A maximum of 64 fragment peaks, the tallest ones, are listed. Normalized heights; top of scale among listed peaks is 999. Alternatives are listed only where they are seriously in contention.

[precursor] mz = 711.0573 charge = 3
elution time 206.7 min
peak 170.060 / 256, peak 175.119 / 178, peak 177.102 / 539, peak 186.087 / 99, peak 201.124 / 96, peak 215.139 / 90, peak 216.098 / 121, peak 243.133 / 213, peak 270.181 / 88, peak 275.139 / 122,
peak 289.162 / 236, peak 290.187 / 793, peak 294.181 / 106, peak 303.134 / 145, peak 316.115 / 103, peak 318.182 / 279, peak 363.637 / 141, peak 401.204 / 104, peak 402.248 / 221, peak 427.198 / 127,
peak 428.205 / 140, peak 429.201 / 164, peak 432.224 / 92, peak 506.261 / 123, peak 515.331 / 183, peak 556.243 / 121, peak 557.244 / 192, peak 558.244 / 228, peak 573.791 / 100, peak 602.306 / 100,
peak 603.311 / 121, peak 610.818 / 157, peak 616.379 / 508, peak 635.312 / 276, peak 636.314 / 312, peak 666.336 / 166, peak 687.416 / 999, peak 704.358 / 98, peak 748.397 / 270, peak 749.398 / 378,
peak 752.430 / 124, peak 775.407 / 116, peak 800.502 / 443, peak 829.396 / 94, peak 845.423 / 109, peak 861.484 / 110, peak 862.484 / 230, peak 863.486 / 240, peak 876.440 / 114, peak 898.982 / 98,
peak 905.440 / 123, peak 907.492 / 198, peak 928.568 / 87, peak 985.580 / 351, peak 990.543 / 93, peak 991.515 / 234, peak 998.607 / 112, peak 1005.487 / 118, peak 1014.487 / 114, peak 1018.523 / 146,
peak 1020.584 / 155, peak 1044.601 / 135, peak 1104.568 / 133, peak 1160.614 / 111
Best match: (cam)-FLNSKEELQGQIATLLGGR (moderate, 65%)
Peaks accounted for: 175.119 y1; 177.102 a1; 186.087 int QG; 215.139 int TL; 243.133 int EL; 289.162 y3; 290.187 a2; 318.182 b2; 402.248 y4; 432.224 b3; 515.331 y5; 573.791 b9^2; 602.306 b10^2; 616.379 y6; 666.336 b11^2; 687.416 y7; 749.398 b13-H2O^2; 800.502 y8; 898.982 y17-NH3^2; 905.440 b7; 907.492 y17^2; 928.568 y9; 985.580 y10; 1018.523 b8

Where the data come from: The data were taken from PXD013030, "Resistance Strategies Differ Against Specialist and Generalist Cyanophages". Sample details: organism: Synechococcus; treatment: cyanophage infection. Proteins were subjected to digestion with trypsin. Setup: Q Exactive, HCD.